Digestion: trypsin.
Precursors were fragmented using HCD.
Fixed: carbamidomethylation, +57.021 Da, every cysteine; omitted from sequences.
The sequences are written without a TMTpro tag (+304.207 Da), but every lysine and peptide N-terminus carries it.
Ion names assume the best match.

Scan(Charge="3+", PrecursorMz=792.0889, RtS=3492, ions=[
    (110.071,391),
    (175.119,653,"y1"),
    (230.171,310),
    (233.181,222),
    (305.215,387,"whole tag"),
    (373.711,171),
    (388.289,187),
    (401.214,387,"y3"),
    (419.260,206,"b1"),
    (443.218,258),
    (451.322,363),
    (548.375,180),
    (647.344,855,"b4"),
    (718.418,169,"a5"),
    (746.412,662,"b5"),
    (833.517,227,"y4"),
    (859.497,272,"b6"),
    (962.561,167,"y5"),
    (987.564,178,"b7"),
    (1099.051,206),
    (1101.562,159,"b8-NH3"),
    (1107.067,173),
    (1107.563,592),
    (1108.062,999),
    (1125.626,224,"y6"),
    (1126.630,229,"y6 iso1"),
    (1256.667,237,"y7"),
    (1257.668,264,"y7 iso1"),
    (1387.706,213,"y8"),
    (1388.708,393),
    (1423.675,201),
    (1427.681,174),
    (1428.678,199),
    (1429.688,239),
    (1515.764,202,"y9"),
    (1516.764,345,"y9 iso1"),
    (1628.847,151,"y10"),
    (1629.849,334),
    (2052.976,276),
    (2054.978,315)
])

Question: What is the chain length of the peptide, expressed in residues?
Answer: Length: 15 residues.

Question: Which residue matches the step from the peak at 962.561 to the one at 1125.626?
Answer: The residue mass of tyrosine (Y) is 163.063, which matches the gap of 163.065.

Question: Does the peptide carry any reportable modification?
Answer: No modification to report.

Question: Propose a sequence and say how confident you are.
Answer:
- NGGNVLQMMYEKPER, 0.99

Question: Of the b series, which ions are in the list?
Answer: b1, b4, b5, b6 and b7.

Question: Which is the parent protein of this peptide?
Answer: Deoxycytidine kinase (DCK, P27707), residues 77 to 91.